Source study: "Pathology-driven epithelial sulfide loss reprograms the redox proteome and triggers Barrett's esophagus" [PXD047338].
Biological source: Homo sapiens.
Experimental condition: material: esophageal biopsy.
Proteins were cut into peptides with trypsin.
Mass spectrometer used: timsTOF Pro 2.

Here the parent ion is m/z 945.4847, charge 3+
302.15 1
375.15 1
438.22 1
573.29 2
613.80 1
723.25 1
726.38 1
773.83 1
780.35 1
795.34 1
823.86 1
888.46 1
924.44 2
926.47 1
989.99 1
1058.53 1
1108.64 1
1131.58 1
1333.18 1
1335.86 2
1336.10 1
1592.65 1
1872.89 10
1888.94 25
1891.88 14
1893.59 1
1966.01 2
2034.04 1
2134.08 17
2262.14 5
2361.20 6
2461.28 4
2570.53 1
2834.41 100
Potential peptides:
1. TASDVVQPAAVQAQGQVNDENRRPQR: 0.60
2. other: 0.40
Precursor neutral mass: 2833.432 Da
Peak assignments: {"375.15": "b4+", "573.29": "b6+", "1131.58": "y20++", "1966.01": "y17+", "2134.08": "y19+", "2262.14": "y20+", "2361.20": "y21+"}